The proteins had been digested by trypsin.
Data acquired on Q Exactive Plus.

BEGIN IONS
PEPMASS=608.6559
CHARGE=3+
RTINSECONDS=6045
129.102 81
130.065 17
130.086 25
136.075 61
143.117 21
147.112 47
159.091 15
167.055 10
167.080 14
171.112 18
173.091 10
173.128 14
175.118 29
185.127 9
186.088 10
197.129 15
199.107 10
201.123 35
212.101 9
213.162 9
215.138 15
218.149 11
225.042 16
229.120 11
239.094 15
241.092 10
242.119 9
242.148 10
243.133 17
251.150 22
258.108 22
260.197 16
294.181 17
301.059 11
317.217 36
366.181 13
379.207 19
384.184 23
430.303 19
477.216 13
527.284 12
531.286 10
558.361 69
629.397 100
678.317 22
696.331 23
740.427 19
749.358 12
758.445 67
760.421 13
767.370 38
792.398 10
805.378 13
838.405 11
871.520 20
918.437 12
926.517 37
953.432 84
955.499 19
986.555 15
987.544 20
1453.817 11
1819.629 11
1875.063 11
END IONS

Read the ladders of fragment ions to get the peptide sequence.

In neutral form, the 3+ precursor at m/z 608.6559 has a mass of 1822.946 Da.

In the y series, reading runs from the C-terminus and begins at water plus a proton (19.018):
y1 147.112: +128.094 = K
y2 260.197: +113.085 = L/I
y3 317.217: +57.020 = G
y4 430.303: +113.086 = L/I
y(n) 558.361: +128.058 = a gap that fits Q, or A + G (order open)
y(n) 629.397: +71.036 = A
y(n) 758.445: +129.048 = E
y(n) 871.520: +113.075 = L/I
y(n) 986.555: +115.035 = D
Step from the final y ion to the whole peptide (MH+): 837.40 = a gap, not read here

With a proton (1.007) as the starting point, the b ladder from the N-terminus reads:
b2 251.150: +250.143 = a gap that fits H + L/I (order open)
b3 379.207: +128.057 = Q
b(n) 696.331: +317.124 = a gap that fits M + W (order open)
b(n) 767.370: +71.039 = A
b(n) 838.405: +71.035 = A
b(n) 953.432: +115.027 = D

Together the steps give {250.143}Q{317.124}AADLEA{128.058}LGLK, with each open stretch written as its mass. Any L could be I.

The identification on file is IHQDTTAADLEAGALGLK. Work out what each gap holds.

250.143: IH, 250.143 by calculation
317.124: DTT, 317.122 by calculation
128.058: GA, 128.059 by calculation
Whole peptide: calculated 1822.942 Da, measured 1822.946.

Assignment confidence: very high
Annotated peaks: [(129.102, "y1-H2O+"), (130.086, "y1-NH3+"), (143.117, "internal LG-CO"), (147.112, "y1+"), (171.112, "internal LG"), (173.091, "internal TA"), (185.127, "internal AL"), (201.123, "internal DL-CO"), (215.138, "internal LE-CO"), (229.120, "internal DL"), (242.148, "internal GAL"), (243.133, "internal LE"), (251.150, "b2+"), (258.108, "internal AAD"), (260.197, "y2+"), (317.217, "y3+"), (379.207, "b3+"), (384.184, "b7++"), (430.303, "y4+"), (477.216, "b9++"), (558.361, "y6+"), (629.397, "y7+"), (678.317, "b6-H2O+"), (696.331, "b6+"), (740.427, "y8-H2O+"), (749.358, "b7-H2O+"), (758.445, "y8+"), (767.370, "b7+"), (838.405, "b8+"), (871.520, "y9+"), (953.432, "b9+"), (986.555, "y10+")]